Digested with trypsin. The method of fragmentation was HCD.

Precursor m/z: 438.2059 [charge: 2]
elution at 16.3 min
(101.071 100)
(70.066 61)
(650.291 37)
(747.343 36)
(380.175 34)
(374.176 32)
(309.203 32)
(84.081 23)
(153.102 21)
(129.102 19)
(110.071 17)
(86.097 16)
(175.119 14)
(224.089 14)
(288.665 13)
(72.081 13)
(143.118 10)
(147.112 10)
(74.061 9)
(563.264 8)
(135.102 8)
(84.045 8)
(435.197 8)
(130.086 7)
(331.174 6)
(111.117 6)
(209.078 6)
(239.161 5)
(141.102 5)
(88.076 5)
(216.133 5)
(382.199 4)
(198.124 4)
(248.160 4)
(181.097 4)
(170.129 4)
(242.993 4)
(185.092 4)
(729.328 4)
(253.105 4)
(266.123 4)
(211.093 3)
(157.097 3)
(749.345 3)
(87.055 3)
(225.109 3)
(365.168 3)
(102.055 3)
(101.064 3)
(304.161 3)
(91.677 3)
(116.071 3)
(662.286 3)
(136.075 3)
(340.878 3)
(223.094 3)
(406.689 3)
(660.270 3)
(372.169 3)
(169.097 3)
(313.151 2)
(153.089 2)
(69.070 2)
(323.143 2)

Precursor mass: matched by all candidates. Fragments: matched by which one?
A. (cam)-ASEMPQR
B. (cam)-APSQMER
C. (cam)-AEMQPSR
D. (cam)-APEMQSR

Selected: B, (cam)-APSQMER. The counts of b and y ions that match are 3 for A, 8 for B, 3 for C and 4 for D.

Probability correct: 0.85
Peak annotations: 70.066 [immonium P], 84.045 [immonium E-H2O], 101.071 [a1], 102.055 [immonium E], 157.097 [PS-CO internal], 175.119 [y1], 185.092 [PS internal], 198.124 [a2], 304.161 [y2], 313.151 [b3], 365.168 [y6-H2O^2], 374.176 [y6^2], 435.197 [y3], 563.264 [y4], 650.291 [y5], 729.328 [y6-H2O], 747.343 [y6]